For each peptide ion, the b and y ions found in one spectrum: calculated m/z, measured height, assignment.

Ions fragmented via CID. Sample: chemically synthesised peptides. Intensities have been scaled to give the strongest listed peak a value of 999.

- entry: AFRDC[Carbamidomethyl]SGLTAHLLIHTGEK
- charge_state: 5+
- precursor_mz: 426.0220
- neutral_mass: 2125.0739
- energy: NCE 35
147.11 : 42 y(1)
167.09 : 5 y(3) 2+
188.11 : 23 b(3) 2+
191.10 : 252 y(5) 3+
219.11 : 100 b(2)
228.79 : 6 y(6) 3+
245.62 : 89 b(4) 2+
276.16 : 38 y(2)
286.15 : 35 y(5) 2+
304.18 : 26 y(8) 3+
325.64 : 179 b(5) 2+
333.18 : 43 y(3)
342.69 : 21 y(6) 2+
349.87 : 82 y(9) 3+
369.16 : 120 b(6) 2+
373.55 : 63 y(10) 3+
375.21 : 77 b(3)
397.67 : 62 b(7) 2+
399.23 : 48 y(7) 2+
406.19 : 206 b(11) 3+
407.23 : 445 y(11) 3+
434.22 : 86 y(4)
443.88 : 29 b(12) 3+
444.93 : 259 y(12) 3+
454.21 : 30 b(8) 2+
455.77 : 131 y(8) 2+
463.93 : 999 y(13) 3+
481.58 : 43 b(13) 3+
490.24 : 236 b(4)
492.94 : 659 y(14) 3+
519.27 : 23 b(14) 3+
524.30 : 134 y(9) 2+
540.25 : 52 b(10) 2+
546.29 : 119 y(15) 3+
559.82 : 105 y(10) 2+
564.96 : 43 b(15) 3+
571.28 : 28 y(5)
584.63 : 39 y(16) 3+
608.78 : 38 b(11) 2+
610.34 : 154 y(11) 2+
617.65 : 14 b(17) 3+
636.66 : 59 y(17) 3+
650.27 : 31 b(5)
665.32 : 39 b(12) 2+
666.89 : 56 y(12) 2+
684.37 : 25 y(6)
685.69 : 13 y(18) 3+
695.40 : 61 y(13) 2+
721.86 : 20 b(13) 2+
737.30 : 18 b(6)
778.41 : 14 b(14) 2+
794.33 : 17 b(7)
797.45 : 9 y(7)
907.41 : 9 b(8)
910.54 : 7 y(8)
1008.46 : 1 b(9)
1079.49 : 1 b(10)

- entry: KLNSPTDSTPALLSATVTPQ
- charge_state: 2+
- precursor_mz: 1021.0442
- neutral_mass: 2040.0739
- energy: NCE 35
345.18 : 259 y(3)
356.23 : 34 b(3)
443.26 : 35 b(4)
444.25 : 39 y(4)
521.26 : 18 b(10) 2+
540.31 : 19 b(5)
545.29 : 67 y(5)
613.32 : 33 b(12) 2+
616.33 : 77 y(6)
641.36 : 33 b(6)
669.87 : 133 b(13) 2+
703.36 : 164 y(7)
713.38 : 70 b(14) 2+
748.90 : 63 b(15) 2+
756.39 : 186 b(7)
799.43 : 140 b(16) 2+
816.45 : 165 y(8)
843.42 : 118 b(8)
848.96 : 101 b(17) 2+
899.48 : 999 b(18) 2+
929.53 : 117 y(9)
944.47 : 657 b(9)
948.01 : 484 b(19) 2+
1000.57 : 79 y(10)
1041.52 : 35 b(10)
1097.62 : 351 y(11)
1112.56 : 156 b(11)
1198.67 : 70 y(12)
1225.64 : 308 b(12)
1285.70 : 88 y(13)
1338.73 : 553 b(13)
1400.73 : 20 y(14)
1425.76 : 142 b(14)
1496.80 : 584 b(15)
1501.77 : 1 y(15)
1597.84 : 133 b(16)
1598.83 : 135 y(16)
1685.86 : 22 y(17)
1696.91 : 795 b(17)
1797.96 : 803 b(18)
1799.90 : 81 y(18)
1895.01 : 2 b(19)

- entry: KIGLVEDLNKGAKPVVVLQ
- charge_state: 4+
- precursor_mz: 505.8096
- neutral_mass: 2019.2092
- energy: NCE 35
147.08 : 194 y(1)
242.19 : 45 b(2)
256.18 : 1 b(5) 2+
260.16 : 324 y(2)
299.21 : 6 b(3)
320.71 : 8 b(6) 2+
346.89 : 4 y(10) 3+
359.23 : 44 y(3)
378.22 : 10 b(7) 2+
391.76 : 7 y(7) 2+
412.29 : 43 b(4)
413.57 : 16 b(12) 3+
422.60 : 13 y(12) 3+
427.28 : 9 y(8) 2+
434.76 : 61 b(8) 2+
455.79 : 16 y(9) 2+
456.27 : 23 b(13) 3+
458.30 : 20 y(4)
511.36 : 38 b(5)
521.65 : 43 b(15) 3+
554.67 : 466 b(16) 3+
555.83 : 185 b(10) 2+
557.37 : 7 y(5)
574.68 : 1 y(16) 3+
619.86 : 999 b(12) 2+
631.38 : 346 y(18) 3+
633.40 : 13 y(12) 2+
640.40 : 39 b(6)
654.42 : 25 y(6)
683.91 : 107 b(13) 2+
690.91 : 59 y(13) 2+
732.43 : 18 b(14) 2+
755.43 : 102 b(7)
755.44 : 102 y(14) 2+
781.97 : 63 b(15) 2+
804.97 : 2 y(15) 2+
831.50 : 75 b(16) 2+
853.55 : 2 y(8)
868.51 : 42 b(8)
881.04 : 331 b(17) 2+
890.02 : 5 y(17) 2+
910.57 : 1 y(9)
937.58 : 3 b(18) 2+
946.56 : 4 y(18) 2+
982.56 : 43 b(9)
1110.65 : 9 b(10)
1167.67 : 1 b(11)
1238.71 : 4 b(12)

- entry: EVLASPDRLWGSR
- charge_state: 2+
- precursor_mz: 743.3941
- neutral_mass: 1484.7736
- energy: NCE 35
229.12 : 112 b(2)
262.15 : 30 y(2)
319.17 : 105 y(3)
342.20 : 144 b(3)
387.72 : 999 y(6) 2+
413.24 : 65 b(4)
445.24 : 31 y(7) 2+
491.27 : 8 b(9) 2+
493.76 : 128 y(8) 2+
500.27 : 145 b(5)
505.25 : 237 y(4)
537.28 : 186 y(9) 2+
572.80 : 130 y(10) 2+
584.31 : 18 b(10) 2+
597.32 : 56 b(6)
612.82 : 92 b(11) 2+
618.34 : 513 y(5)
629.34 : 254 y(11) 2+
678.87 : 819 y(12) 2+
712.35 : 187 b(7)
774.44 : 700 y(6)
868.45 : 214 b(8)
889.46 : 35 y(7)
981.54 : 143 b(9)
986.52 : 87 y(8)
1073.55 : 54 y(9)
1144.59 : 40 y(10)
1167.62 : 139 b(10)
1224.64 : 91 b(11)
1257.67 : 22 y(11)
1311.67 : 247 b(12)
1356.74 : 29 y(12)